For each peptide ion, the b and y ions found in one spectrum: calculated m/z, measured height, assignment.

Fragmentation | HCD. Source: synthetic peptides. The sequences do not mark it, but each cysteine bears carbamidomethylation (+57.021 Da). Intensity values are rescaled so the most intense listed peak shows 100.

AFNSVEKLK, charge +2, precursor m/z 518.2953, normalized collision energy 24
```text
147.113  15 <y1>;
219.113  39 <b2>;
260.197  6 <y2>;
333.156  10 <b3>;
388.292  10 <y3>;
409.243  50 <y7^2>;
420.188  6 <b4>;
482.777  25 <y8^2>;
517.334  20 <y4>;
616.403  19 <y5>;
648.299  4 <b6>;
703.435  42 <y6>;
776.394  3 <b7>;
817.478  100 <y7>;
889.478  18 <b8>;
964.546  2 <y8>
```

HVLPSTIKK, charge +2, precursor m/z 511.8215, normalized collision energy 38
```text
147.113  38 <y1>;
237.135  100 <b2>;
275.208  42 <y2>;
350.219  51 <b3>;
388.292  7 <y3>;
489.340  6 <y4>;
576.372  4 <y5>;
635.351  13 <b6>;
673.424  51 <y6>;
748.435  6 <b7>;
786.508  54 <y7>;
885.577  18 <y8>
```

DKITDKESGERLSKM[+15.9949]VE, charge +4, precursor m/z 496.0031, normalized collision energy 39
```text
148.060  100 <y1>;
244.129  72 <b2>;
247.129  27 <y2>;
357.213  35 <b3>;
394.164  6 <y3>;
415.716  3 <b7^2>;
420.546  3 <b11^3>;
458.261  23 <b4>;
487.251  11 <b13^3>;
508.584  5 <y13^3>;
529.949  5 <b14^3>;
532.774  9 <y9^2>;
542.266  11 <y14^3>;
573.288  17 <b5>;
576.290  21 <y10^2>;
579.961  8 <y15^3>;
630.315  9 <b11^2>;
640.811  11 <y11^2>;
701.383  4 <b6>;
704.859  5 <y12^2>;
730.373  11 <b13^2>;
794.420  12 <b14^2>;
812.896  5 <y14^2>;
869.438  9 <y15^2>
```

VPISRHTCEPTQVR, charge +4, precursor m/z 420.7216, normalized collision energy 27
```text
137.597  1 <y2^2>;
175.119  20 <y1>;
197.128  8 <b2>;
201.627  1 <y3^2>;
274.187  48 <y2>;
300.677  16 <y5^2>;
310.213  1 <b3>;
360.847  8 <b9^3>;
393.198  4 <b10^3>;
396.230  1 <b7^2>;
402.246  100 <y3>;
426.880  3 <b11^3>;
476.245  11 <b8^2>;
495.253  14 <y12^3>;
503.294  27 <y4>;
527.604  44 <y13^3>;
540.766  84 <b9^2>;
589.293  9 <b10^2>;
600.346  40 <y5>;
639.817  6 <b11^2>;
685.833  16 <y11^2>;
690.405  2 <b6>;
729.389  2 <y6>;
742.375  9 <y12^2>;
1080.526  1 <b9>
```

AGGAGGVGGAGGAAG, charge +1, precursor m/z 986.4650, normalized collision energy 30
```text
129.066  1 <b2>;
147.076  3 <y2>;
186.087  9 <b3>;
218.114  3 <y3>;
257.124  28 <b4>;
275.135  5 <y4>;
314.146  30 <b5>;
332.156  13 <y5>;
371.167  100 <b6>;
403.194  9 <y6>;
460.215  17 <y7>;
470.236  58 <b7>;
517.237  79 <y8>;
527.257  25 <b8>;
584.279  37 <b9>;
616.305  16 <y9>;
655.316  54 <b10>;
673.326  14 <y10>;
712.337  23 <b11>;
730.348  17 <y11>;
769.359  22 <b12>;
801.385  4 <y12>;
840.396  38 <b13>;
858.406  7 <y13>;
911.433  18 <b14>;
915.428  3 <y14>
```

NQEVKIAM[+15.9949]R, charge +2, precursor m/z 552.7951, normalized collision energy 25
```text
175.119  17 <y1>;
243.109  99 <b2>;
322.154  11 <y2>;
367.223  6 <y6^2>;
372.151  93 <b3>;
393.191  59 <y3>;
431.744  33 <y7^2>;
471.220  63 <b4>;
495.774  35 <y8^2>;
506.276  80 <y4>;
599.315  7 <b5>;
634.370  100 <y5>;
712.399  23 <b6>;
733.439  74 <y6>;
783.436  7 <b7>;
862.482  81 <y7>;
930.471  8 <b8>
```

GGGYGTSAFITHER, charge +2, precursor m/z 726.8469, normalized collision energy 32
```text
115.050  2 <b2>;
172.072  9 <b3>;
175.119  18 <y1>;
304.162  14 <y2>;
335.135  7 <b4>;
392.156  5 <b5>;
437.233  4 <y7^2>;
441.220  28 <y3>;
480.749  8 <y8^2>;
493.204  4 <b6>;
531.272  10 <y9^2>;
542.268  79 <y4>;
559.783  20 <y10^2>;
580.236  2 <b7>;
641.315  10 <y11^2>;
651.273  2 <b8>;
655.352  48 <y5>;
669.826  7 <y12^2>;
698.336  3 <y13^2>;
798.342  2 <b9>;
802.421  84 <y6>;
873.458  61 <y7>;
911.426  1 <b10>;
960.490  100 <y8>;
1061.537  43 <y9>;
1118.559  100 <y10>;
1149.532  2 <b12>;
1278.575  2 <b13>;
1281.622  3 <y11>;
1338.644  1 <y12>
```

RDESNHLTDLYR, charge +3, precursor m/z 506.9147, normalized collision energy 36
```text
175.119  19 <y1>;
272.135  4 <b2>;
338.182  4 <y2>;
370.160  26 <b6^2>;
401.178  5 <b3>;
426.702  2 <b7^2>;
451.266  40 <y3>;
459.246  2 <y7^2>;
477.225  1 <b8^2>;
488.210  7 <b4>;
534.739  7 <b9^2>;
566.293  14 <y4>;
591.281  1 <b10^2>;
602.253  100 <b5>;
624.304  2 <y10^2>;
667.341  66 <y5>;
739.312  18 <b6>;
780.425  27 <y6>;
917.484  1 <y7>
```

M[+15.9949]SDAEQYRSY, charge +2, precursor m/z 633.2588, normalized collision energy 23
```text
182.081  11 <y1>;
235.075  87 <b2>;
269.113  44 <y2>;
350.102  57 <b3>;
358.672  1 <y5^2>;
421.139  48 <b4>;
423.193  2 <y6^2>;
425.214  73 <y3>;
458.712  3 <y7^2>;
499.206  41 <b8^2>;
516.225  2 <y8^2>;
542.722  58 <b9^2>;
550.181  42 <b5>;
559.741  2 <y9^2>;
588.278  100 <y4>;
678.240  25 <b6>;
716.336  82 <y5>;
841.303  14 <b7>;
845.379  65 <y6>;
916.416  51 <y7>;
997.404  18 <b8>;
1031.443  56 <y8>;
1084.436  3 <b9>;
1118.475  22 <y9>
```